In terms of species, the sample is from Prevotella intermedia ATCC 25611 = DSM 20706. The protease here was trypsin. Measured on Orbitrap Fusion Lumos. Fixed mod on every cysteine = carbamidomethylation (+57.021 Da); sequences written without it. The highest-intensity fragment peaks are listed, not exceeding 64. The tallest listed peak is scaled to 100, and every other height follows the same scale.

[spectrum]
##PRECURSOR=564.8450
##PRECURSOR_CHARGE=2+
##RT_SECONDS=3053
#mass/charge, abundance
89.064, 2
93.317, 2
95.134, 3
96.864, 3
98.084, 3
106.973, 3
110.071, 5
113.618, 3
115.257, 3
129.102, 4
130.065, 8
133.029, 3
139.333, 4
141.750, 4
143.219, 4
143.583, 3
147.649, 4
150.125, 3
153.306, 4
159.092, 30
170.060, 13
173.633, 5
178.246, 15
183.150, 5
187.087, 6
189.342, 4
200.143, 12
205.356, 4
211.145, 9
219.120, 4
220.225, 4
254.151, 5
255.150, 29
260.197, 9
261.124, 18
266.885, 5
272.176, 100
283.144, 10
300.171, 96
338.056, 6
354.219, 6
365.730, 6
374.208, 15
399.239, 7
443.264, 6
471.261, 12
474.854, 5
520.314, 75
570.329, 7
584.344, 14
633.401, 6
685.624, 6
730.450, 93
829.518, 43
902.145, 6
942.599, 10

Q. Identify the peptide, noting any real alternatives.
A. WLVPLPYIK
Match confidence: 0.99
Alternative assignments: none found

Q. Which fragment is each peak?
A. 260.197 = y2 | 520.314 = y4 | 633.401 = y5 | 730.450 = y6 | 365.730 = y6++ | 829.518 = y7 | 942.599 = y8 | 300.171 = b2 | 399.239 = b3 | 129.102 = y1-H2O | 272.176 = a2 | 183.150 = internal-PL-CO | 211.145 = internal-PL | 261.124 = internal-PY | 374.208 = internal-LPY | 471.261 = internal-PLPY | 584.344 = internal-PLPYI | 159.092 = immonium W

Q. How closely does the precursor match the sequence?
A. The calculated m/z is 564.8444, so the error is +1.0 ppm.